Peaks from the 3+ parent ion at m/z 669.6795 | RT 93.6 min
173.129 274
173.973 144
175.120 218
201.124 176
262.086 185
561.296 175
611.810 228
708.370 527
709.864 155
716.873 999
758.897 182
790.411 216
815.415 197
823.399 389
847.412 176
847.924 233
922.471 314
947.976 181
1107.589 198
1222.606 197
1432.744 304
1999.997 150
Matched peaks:
| m/z | ion |
|---|---|
| 716.873 | y13^2+ |
| 708.370 | y6 |
| 823.399 | y7 |
| 922.471 | y8 |
| 1432.744 | y13 |
| 173.129 | a2 |
| 611.810 | y11^2+ |
| 175.120 | y1 |
| 1107.589 | y10 |
| 1222.606 | y11 |
| 815.415 | b15-17^2+ |
| 262.086 | int(NM[Oxidation]) |
| 847.412 | y15^2+ |
| 201.124 | b2 |
| 561.296 | y5 |
Peptide call: LSLNM[Oxidation]PLDGKVDFSLADR [99%]
Mods: oxidation on M5 | Elemental formula: C87H143N23O29S | Calculated monoisotopic mass: 2006.0143 Da | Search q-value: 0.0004 | Taxon: Hypsibius exemplaris | Observed mass: 2006.017 Da | Stretches of unproven order: L1-S2, N4-M5, P6-L7, G9-K10, S14-D17

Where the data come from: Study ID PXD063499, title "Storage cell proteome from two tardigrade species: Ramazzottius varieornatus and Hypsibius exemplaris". Species listed for the study: Ramazzottius varieornatus and Hypsibius exemplaris. Conditions of this sample: material: storage cells; treatment: starved 48 h. Proteolysis: trypsin. Instrument used: Orbitrap Exploris 480. Fragmentation used: HCD.